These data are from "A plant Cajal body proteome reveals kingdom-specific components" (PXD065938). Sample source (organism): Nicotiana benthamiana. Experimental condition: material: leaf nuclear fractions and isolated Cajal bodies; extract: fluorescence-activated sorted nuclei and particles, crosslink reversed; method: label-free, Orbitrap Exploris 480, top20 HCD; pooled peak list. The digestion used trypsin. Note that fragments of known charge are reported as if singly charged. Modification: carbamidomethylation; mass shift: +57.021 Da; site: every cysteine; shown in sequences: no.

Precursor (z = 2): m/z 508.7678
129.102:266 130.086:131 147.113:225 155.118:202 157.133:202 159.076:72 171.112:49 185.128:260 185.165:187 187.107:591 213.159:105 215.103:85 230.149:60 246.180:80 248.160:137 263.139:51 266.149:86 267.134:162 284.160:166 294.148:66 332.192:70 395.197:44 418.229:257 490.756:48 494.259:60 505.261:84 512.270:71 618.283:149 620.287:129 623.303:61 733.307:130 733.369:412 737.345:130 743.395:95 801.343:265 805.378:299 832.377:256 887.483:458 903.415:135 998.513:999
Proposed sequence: [Delta:H(2)C(2)]-EKLDEQTK (confidence 85%)
Precursor mass error: +2.4 ppm; Intensity explained: 28%; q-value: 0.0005; Precursor neutral mass: 1015.521 Da; Stretches of unproven order: E1-K2, E5-Q6
Ion assignments: 129.102 = y1-H2O; 130.086 = y1-NH3; 147.113 = y1; 230.149 = y2-H2O; 248.160 = y2; 266.149 = b2-H2O; 267.134 = b2-NH3; 284.160 = b2; 494.259 = b4-H2O; 505.261 = y4; 512.270 = b4; 620.287 = y5; 623.303 = b5-H2O; 733.369 = y6